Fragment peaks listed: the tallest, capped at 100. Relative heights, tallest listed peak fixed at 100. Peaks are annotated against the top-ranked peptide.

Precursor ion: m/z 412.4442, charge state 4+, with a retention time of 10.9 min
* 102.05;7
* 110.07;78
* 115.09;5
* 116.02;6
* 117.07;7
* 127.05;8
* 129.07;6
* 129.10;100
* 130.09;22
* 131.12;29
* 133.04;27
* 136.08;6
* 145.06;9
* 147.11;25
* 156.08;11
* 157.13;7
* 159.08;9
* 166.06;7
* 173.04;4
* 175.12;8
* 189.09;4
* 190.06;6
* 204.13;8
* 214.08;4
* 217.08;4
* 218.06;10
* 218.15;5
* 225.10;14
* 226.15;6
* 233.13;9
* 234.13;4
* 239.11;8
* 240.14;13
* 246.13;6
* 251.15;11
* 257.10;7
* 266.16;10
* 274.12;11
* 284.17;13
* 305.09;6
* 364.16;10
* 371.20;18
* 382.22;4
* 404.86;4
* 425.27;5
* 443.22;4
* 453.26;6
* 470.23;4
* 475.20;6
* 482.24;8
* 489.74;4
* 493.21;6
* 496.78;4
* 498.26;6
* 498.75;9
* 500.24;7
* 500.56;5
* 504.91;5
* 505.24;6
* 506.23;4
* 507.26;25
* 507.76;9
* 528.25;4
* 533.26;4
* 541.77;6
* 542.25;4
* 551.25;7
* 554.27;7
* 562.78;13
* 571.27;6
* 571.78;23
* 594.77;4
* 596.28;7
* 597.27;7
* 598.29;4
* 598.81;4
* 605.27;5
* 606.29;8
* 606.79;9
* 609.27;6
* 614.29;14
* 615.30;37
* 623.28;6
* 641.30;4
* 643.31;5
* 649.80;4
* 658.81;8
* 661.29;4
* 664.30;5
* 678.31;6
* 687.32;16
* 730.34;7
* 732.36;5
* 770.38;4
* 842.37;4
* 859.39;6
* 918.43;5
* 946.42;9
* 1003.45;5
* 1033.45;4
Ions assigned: 147.11: y1 | 284.17: y2 | 371.20: y3 | 500.24: y4 | 614.29: y5 | 770.38: y7 | 507.26: y9^2 | 571.78: y10^2 | 615.30: y11^2 | 658.81: y12^2 | 687.32: y13^2 | 274.12: b2 | 129.10: y1-H2O | 130.09: y1-NH3 | 266.16: y2-H2O | 482.24: y4-H2O | 596.28: y5-H2O | 597.27: y5-NH3 | 498.26: y9-H2O^2 | 498.75: y9-NH3^2 | 562.78: y10-H2O^2 | 606.29: y11-H2O^2 | 606.79: y11-NH3^2 | 649.80: y12-H2O^2 | 678.31: y13-H2O^2 | 246.13: a2 | 305.09: internal C[Carbamidomethyl]GS | 102.05: E immonium | 110.07: H immonium | 133.04: C(cam) immonium
Shortlist:
1. LC[Carbamidomethyl]GSSESRGVNESHK	99%
Modified residues: carbamidomethylation on C2 | Monoisotopic mass: 1645.7478 Da | Mass error: -0.1 ppm | Measured neutral mass: 1645.748 Da | Order not shown by the fragments: L1-C2, S7-R8, G9-V10

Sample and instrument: The sample: run type: standard. Fragmentation by HCD. Material: synthetic peptides.